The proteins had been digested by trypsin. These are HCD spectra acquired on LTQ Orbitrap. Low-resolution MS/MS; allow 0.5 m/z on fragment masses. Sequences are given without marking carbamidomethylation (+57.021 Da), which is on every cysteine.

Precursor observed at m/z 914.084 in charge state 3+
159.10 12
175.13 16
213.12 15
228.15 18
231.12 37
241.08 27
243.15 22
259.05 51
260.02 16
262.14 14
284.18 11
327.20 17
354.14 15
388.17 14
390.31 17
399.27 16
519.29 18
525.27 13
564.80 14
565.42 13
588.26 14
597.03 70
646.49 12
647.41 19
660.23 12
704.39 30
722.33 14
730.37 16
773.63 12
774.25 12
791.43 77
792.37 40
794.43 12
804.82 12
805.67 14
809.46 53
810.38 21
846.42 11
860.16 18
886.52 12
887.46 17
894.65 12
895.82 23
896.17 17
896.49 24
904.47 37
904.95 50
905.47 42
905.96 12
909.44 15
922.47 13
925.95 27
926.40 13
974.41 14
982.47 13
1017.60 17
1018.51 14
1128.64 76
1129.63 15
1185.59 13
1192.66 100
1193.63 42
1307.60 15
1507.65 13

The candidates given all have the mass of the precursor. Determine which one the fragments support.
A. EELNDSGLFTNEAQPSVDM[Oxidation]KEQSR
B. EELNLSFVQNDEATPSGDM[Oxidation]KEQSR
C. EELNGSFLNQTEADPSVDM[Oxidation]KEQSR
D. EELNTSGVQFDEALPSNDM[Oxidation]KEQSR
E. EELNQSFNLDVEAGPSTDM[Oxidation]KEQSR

EELNGSFLNQTEADPSVDM[Oxidation]KEQSR, labeled C. Matching b and y ions: 11 for A, 10 for B, 16 for C, 9 for D and 9 for E.

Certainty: 99%
Matched peaks: y10 at 1192.66 | y10^2 at 597.03 | b2 at 259.05 | y10 M+1 at 1193.63 | a2 at 231.12 | y18^3 at 704.39 | y16^2 at 925.95 | b2-H2O at 241.08 | y5 at 647.41 | y4 at 519.29 | y3 at 390.31 | y1 at 175.13 | y11 at 1307.60 | b3-H2O at 354.14 | y7 at 909.44 | y2 at 262.14 | y17^2 at 982.47 | y13 at 1507.65 | b5-H2O at 525.27 | y14^2 at 804.82 | y6 at 794.43